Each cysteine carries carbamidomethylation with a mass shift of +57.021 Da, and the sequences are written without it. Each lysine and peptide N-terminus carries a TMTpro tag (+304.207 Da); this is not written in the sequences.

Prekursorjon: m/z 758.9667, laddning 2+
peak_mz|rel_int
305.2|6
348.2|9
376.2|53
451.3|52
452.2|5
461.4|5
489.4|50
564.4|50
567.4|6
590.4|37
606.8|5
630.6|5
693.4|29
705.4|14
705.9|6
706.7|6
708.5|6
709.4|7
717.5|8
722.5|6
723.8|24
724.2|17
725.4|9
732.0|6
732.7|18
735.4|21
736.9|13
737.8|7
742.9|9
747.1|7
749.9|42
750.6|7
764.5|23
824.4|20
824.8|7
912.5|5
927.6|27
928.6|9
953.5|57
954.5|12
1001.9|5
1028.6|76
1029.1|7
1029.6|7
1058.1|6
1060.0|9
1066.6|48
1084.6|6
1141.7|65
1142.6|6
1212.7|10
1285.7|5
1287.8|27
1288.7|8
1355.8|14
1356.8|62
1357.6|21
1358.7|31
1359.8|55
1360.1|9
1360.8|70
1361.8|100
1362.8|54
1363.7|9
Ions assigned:
451.3	y(1)
564.4	y(2)
693.4	y(3)
764.5	y(4)
927.6	y(5)
1028.6	y(6)
1141.7	y(7)
376.2	b(1)
489.4	b(2)
590.4	b(3)
824.4	b(5)
953.5	b(6)
1066.6	b(7)
735.4	b(4)-H2O
348.2	a(1)
461.4	a(2)
749.9	precursor-H2O++
452.2	y(1) 13C
928.6	y(5) 13C
954.5	b(6) 13C
1142.6	y(7) 13C
Candidates, best first:
1. AITYAELK (0.99)
Theoretical neutral mass: 1515.9158 Da | Organism: Streptomyces formicae | Residues whose order the peaks leave open: none

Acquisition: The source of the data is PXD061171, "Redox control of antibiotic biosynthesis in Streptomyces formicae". Material from Streptomyces formicae was analysed. Conditions of this sample: material: whole-cell biomass; medium: SFM agar; time: 5 days growth. Proteins were proteolysed with trypsin. Instrument: Orbitrap Eclipse; fragmentation: CID. Fragment masses are of low resolution, good to about 0.5 m/z.